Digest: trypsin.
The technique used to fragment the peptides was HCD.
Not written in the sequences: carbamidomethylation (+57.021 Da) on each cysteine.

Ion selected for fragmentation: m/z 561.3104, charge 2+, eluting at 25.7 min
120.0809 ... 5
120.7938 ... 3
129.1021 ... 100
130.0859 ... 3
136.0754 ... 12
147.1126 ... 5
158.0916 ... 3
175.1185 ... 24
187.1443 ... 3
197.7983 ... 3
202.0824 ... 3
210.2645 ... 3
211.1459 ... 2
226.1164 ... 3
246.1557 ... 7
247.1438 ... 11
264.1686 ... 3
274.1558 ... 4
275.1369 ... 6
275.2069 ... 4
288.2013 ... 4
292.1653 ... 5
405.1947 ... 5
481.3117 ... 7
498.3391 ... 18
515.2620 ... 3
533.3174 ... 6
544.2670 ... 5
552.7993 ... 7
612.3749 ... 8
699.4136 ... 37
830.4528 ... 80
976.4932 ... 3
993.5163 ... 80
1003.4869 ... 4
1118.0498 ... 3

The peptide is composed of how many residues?
9 amino acid residues.

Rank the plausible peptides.
KYMSNPLLR
Confidence in the match: confident

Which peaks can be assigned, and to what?
175.1185 y1; 288.2013 y2; 498.3391 y4; 612.3749 y5; 699.4136 y6; 830.4528 y7; 993.5163 y8; 292.1653 b2; 158.0916 y1-17; 481.3117 y4-17; 976.4932 y8-17; 274.1558 b2-18; 275.1369 b2-17; 405.1947 b3-18; 264.1686 a2; 552.7993 parent-17^2; 202.0824 int SN; 136.0754 imm. Y